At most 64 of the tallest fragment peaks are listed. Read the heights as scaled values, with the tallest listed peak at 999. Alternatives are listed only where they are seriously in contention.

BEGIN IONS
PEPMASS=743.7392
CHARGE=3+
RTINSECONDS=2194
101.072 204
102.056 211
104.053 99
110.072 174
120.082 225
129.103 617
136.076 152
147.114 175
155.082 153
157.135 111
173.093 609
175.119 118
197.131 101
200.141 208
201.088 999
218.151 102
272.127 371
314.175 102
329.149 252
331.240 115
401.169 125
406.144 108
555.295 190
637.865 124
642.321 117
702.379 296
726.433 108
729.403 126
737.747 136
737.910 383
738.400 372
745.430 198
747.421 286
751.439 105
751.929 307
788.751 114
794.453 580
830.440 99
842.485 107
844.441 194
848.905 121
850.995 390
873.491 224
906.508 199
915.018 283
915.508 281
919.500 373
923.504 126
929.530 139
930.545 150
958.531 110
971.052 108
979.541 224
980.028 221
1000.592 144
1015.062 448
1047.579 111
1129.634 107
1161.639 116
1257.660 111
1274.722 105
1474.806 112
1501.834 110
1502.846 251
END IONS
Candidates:
1. AEAEQIIAELNKGANFAQLAK | 0.99
PTMs: none
Calculated monoisotopic mass: 2228.1801 Da
Precursor mass error: +7.0 ppm
Share of listed intensity explained: 61%
Bonds covered: 14 of 20
What each peak is: imm(Q) at 101.072 | imm(E) at 102.056 | imm(F) at 120.082 | y1-H2O+ at 129.103 | y1+ at 147.114 | a2+ at 173.093 | y2-H2O+ at 200.141 | b2+ at 201.088 | y2+ at 218.151 | b3+ at 272.127 | int(IAE) at 314.175 | int(AEQ) at 329.149 | y3+ at 331.240 | b4+ at 401.169 | y12++ at 637.865 | b6+ at 642.321 | y13++ at 702.379 | y14-NH3++ at 729.403 | y14++ at 737.910 | y15++ at 794.453 | y16-NH3++ at 842.485 | y16++ at 850.995 | y17-NH3++ at 906.508 | y17++ at 915.018 | y9+ at 919.500 | y18++ at 979.541 | y19++ at 1015.062 | y10+ at 1047.579 | y11+ at 1161.639 | y12+ at 1274.722 | y14+ at 1474.806

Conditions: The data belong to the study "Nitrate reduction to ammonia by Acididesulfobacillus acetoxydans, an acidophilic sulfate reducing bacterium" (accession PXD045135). Species of origin: Acididesulfobacillus acetoxydans. Experimental condition: strain: DSM 29876; material: cells; medium: anoxic basal medium with glycerol and yeast extract; time: mid-exponential phase; treatment: nitrate as electron acceptor (20 mM nitrate). Digested with trypsin. For these measurements the instrument was Orbitrap Exploris 480 and fragmentation was done by HCD.